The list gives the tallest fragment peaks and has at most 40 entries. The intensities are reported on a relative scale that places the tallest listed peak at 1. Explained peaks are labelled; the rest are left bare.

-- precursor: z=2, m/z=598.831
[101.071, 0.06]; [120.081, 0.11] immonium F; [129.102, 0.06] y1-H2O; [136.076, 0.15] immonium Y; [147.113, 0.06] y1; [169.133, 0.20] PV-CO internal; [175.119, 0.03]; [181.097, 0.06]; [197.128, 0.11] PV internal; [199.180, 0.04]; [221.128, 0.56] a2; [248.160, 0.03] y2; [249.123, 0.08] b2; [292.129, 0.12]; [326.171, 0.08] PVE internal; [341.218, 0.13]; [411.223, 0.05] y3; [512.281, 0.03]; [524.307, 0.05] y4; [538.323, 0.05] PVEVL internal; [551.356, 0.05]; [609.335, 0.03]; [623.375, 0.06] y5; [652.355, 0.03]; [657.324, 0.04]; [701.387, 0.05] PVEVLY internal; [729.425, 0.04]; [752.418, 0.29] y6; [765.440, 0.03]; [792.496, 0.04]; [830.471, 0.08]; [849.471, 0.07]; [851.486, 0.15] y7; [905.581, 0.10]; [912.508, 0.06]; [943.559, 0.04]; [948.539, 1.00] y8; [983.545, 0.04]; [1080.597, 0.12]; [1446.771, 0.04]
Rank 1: TFPVEVLYTK
Confidence: 99%
Elemental formula: C58H89N11O16; Calculated mass: 1195.6489 Da; Matched intensity: 71%; Bond coverage: 8 of 9; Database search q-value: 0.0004; Measured neutral mass: 1195.647 Da; Order not fixed by the main ion series: T1-F2

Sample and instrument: The sample was obtained from Nicotiana benthamiana. Sample conditions: material: leaf nuclear fractions and isolated Cajal bodies; extract: fluorescence-activated sorted nuclei and particles, crosslink reversed; method: label-free, Orbitrap Exploris 480, top20 HCD; pooled peak list. Digestion enzyme: trypsin. Fragment peaks have been charge-reduced to 1+ wherever their charge could be determined.